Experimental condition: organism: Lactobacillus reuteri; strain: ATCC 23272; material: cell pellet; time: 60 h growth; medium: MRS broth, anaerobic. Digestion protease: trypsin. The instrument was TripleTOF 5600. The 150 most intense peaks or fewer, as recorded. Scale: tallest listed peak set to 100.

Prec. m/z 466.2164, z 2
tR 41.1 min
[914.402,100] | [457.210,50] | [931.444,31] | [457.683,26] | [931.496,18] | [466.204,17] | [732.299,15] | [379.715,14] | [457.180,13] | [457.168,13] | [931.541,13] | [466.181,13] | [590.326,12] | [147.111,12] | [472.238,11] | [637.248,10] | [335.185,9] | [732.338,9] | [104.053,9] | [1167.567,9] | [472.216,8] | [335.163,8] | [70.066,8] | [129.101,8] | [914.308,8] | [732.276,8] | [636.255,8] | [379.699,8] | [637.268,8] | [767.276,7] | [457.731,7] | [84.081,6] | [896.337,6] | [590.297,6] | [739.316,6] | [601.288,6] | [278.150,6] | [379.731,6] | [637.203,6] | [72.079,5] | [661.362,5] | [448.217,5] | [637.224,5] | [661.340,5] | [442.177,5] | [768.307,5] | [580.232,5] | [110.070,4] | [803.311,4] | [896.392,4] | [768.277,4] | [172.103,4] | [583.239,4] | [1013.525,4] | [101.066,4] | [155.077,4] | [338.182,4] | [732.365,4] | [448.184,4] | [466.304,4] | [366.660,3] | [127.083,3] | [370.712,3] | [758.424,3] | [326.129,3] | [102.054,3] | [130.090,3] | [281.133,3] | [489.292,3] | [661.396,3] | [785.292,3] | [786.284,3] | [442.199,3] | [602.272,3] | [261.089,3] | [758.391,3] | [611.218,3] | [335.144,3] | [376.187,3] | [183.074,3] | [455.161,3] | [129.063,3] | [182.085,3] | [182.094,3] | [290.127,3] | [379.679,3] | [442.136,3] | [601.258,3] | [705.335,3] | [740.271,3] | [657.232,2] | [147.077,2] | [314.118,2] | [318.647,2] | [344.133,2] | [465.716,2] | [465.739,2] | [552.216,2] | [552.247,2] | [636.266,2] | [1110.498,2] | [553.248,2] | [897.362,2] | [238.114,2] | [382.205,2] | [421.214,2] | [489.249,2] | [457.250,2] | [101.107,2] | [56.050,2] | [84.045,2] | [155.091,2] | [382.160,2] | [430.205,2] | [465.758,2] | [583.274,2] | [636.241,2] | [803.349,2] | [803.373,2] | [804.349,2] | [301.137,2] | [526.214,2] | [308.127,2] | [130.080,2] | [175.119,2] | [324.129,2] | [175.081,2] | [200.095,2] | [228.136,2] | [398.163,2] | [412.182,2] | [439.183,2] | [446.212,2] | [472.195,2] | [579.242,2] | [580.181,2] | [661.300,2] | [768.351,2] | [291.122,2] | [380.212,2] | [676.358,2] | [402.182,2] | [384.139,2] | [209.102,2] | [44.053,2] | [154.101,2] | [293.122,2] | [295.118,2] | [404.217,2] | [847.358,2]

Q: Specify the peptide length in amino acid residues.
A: Peptide length = 8 residues.

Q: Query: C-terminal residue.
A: K, lysine.

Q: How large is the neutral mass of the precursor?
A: (m/z − 1.00728) × 2 = 930.418 Da.

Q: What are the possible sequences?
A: QAMEHGMK - 0.99

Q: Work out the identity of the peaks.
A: {"457.210": "prec-H2O²⁺", "457.683": "prec-NH3²⁺", "466.204": "prec²⁺", "732.299": "y6", "147.111": "y1", "472.238": "y4", "637.248": "b6-NH3", "335.185": "y3", "104.053": "Imm-M", "129.101": "y1-H2O", "636.255": "b6-H2O", "767.276": "b7-H2O", "84.081": "Imm-K-NH3", "601.288": "y5", "278.150": "y2", "442.177": "b4-H2O", "768.307": "b7-NH3", "580.232": "b5-NH3", "110.070": "Imm-H", "768.277": "b7-H2O+i", "172.103": "a2", "101.066": "a1", "366.660": "y6²⁺", "326.129": "internal HGM", "102.054": "Imm-E", "130.090": "y1-NH3", "785.292": "b7", "786.284": "b7+i", "183.074": "b2-NH3", "455.161": "internal MEHG", "182.094": "b2-H2O", "290.127": "b5-H2O²⁺", "314.118": "b3-NH3", "101.107": "Imm-K", "84.045": "Imm-E-H2O", "583.274": "y5-H2O", "803.349": "y7", "804.349": "y7+i", "301.137": "y5²⁺", "324.129": "internal EHG", "200.095": "b2", "579.242": "b5-H2O", "402.182": "y7²⁺", "384.139": "b7-H2O²⁺"}

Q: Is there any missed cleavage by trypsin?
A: No missed sites.

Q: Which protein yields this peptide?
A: Small ribosomal subunit protein uS11 (rpsK, A5VLI0, Limosilactobacillus reuteri), residues 73 to 80.

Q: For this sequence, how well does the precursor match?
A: The theoretical value, m/z 466.2099, yields a relative error of +14.0 ppm.